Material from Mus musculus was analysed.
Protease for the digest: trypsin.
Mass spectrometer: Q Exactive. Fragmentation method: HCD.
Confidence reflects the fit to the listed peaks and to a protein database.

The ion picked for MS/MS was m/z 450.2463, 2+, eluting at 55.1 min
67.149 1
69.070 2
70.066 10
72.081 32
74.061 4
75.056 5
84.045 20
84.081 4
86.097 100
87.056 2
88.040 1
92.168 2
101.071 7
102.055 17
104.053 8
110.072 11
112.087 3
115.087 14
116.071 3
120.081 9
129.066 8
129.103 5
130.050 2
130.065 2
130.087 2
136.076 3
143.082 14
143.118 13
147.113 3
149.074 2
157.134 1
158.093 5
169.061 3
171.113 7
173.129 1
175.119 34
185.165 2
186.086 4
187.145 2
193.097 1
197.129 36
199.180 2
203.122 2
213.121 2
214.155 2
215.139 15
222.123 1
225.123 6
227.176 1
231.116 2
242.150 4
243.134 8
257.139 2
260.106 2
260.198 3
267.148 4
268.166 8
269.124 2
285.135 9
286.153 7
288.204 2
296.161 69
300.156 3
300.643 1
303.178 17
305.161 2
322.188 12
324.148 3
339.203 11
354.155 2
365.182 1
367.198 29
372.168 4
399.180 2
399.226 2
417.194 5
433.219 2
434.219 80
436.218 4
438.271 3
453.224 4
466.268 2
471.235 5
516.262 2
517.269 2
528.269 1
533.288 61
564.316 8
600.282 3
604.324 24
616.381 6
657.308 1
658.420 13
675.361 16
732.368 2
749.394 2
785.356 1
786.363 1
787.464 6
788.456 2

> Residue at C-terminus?
Arginine, written R.

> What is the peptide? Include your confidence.
#1 [Gln->pyro-Glu]-QIAAVMQR | high

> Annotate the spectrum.
72.081 is V immonium, 84.045 is a1, 86.097 is L/I immonium, 101.071 is Q immonium, 104.053 is M immonium, 112.087 is R-NH3 immonium, 115.087 is internal AA-CO, 143.082 is internal AA, 143.118 is internal AV-CO, 158.093 is y1-NH3, 171.113 is internal AV, 175.119 is y1, 197.129 is a2, 203.122 is internal VM-CO, 225.123 is b2, 231.116 is internal VM, 242.150 is internal AAV, 260.106 is internal MQ, 267.148 is y4^2, 268.166 is a3, 286.153 is y2-NH3, 296.161 is b3, 303.178 is y2, 339.203 is a4, 367.198 is b4, 417.194 is y3-NH3, 434.219 is y3, 438.271 is a5, 466.268 is b5, 516.262 is y4-NH3, 533.288 is y4, 604.324 is y5, 675.361 is y6
Apparently also in the isolation window: HFSVEGQLEFR, 3+, precursor 450.23. Ions: 285.135 is b2, 322.188 is y2, 372.168 is b3, 471.235 is b4, 564.316 is y4, 600.282 is b5, 749.394 is y6, 785.356 is b7